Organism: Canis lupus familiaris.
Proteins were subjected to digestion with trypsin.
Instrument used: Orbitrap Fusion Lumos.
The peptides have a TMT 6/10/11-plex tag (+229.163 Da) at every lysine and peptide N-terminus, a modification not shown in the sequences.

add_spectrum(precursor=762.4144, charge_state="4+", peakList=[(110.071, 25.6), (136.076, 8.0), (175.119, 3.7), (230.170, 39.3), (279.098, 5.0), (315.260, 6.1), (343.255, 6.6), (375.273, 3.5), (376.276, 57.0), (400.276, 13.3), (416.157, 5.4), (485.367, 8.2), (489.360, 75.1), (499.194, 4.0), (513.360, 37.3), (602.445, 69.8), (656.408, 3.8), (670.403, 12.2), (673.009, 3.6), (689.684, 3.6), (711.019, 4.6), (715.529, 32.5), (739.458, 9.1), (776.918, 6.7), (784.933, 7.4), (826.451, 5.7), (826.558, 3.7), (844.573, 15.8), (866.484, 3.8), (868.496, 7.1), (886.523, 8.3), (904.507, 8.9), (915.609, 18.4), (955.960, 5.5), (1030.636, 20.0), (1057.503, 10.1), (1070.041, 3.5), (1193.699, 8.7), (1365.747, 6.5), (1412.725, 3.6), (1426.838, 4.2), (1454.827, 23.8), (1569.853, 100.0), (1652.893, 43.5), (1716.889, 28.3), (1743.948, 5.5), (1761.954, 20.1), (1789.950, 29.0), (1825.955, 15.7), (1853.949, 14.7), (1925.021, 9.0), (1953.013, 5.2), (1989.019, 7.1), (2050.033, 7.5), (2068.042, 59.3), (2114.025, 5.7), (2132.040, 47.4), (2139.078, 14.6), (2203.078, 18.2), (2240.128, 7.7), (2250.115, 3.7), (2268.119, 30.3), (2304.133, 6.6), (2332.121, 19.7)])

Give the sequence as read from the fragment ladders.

The precursor, m/z 762.4144 with charge state 4+, has neutral mass 3045.628 Da.

y-ion series, C-terminus onward, starting at 19.018 (water plus a proton):
y1 376.276: +357.258 = K(+229.16)
y2 489.360: +113.084 = L/I
y3 602.445: +113.085 = L/I
y4 715.529: +113.084 = L/I
y5 844.573: +129.044 = E
y6 915.609: +71.036 = A
y7 1030.636: +115.027 = D
y8 1193.699: +163.063 = Y
Mass difference, last y ion to MH+: 1852.94 = a gap (residues unknown)

The b series goes from the N-terminus, and its starting value is a proton (1.007):
b1 343.255: +342.248 = L/I with the terminal +229.16
b2 400.276: +57.021 = G
b3 513.360: +113.084 = L/I
b5 739.458: +226.098 = a gap that could be E + P
b6 868.496: +129.038 = E
b? 1454.827: +586.331 = a gap (residues unknown)
b? 1569.853: +115.026 = D
b? 1716.889: +147.036 = M(+15.99)
b? 1853.949: +137.060 = H
b? 2132.040: +278.091 = a gap that could be D + Y, or F + M, or M + M(+15.99)
b? 2203.078: +71.038 = A
b? 2332.121: +129.043 = E

So far the sequence reads LGL[226.098 Da]E[586.331 Da]DM[+15.9949]HYDAELLLK, with masses in place of the unread parts. L stands for leucine or isoleucine, which have the same mass.

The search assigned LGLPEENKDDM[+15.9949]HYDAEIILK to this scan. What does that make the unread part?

PE weighs 226.095, for the gap of 226.098.
NK[+229.1629]D weighs 586.328, for the gap of 586.331.
The peptide's calculated mass is 3045.630 Da.

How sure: near certain
Assigned peaks: 376.276 -> y1, 489.360 -> y2, 602.445 -> y3, 715.529 -> y4, 844.573 -> y5, 915.609 -> y6, 1030.636 -> y7, 1193.699 -> y8, 343.255 -> b1, 400.276 -> b2, 513.360 -> b3, 739.458 -> b5, 868.496 -> b6, 670.403 -> b8++, 1454.827 -> b9, 1569.853 -> b10, 1716.889 -> b11, 1853.949 -> b12, 673.009 -> b13+++, 2132.040 -> b14, 2203.078 -> b15, 2332.121 -> b16, 826.558 -> y5-H2O, 776.918 -> b10-NH3++, 1652.893 -> b11-CH4SO, 1789.950 -> b12-CH4SO, 1953.013 -> b13-CH4SO, 2068.042 -> b14-CH4SO, 2114.025 -> b14-H2O, 2139.078 -> b15-CH4SO, 2268.119 -> b16-CH4SO, 315.260 -> a1, 485.367 -> a3, 1426.838 -> a9, 1825.955 -> a12, 2304.133 -> a16, 279.098 -> int(YD), 416.157 -> int(HYD), 110.071 -> Imm-H, 136.076 -> Imm-Y, 230.170 -> intact tag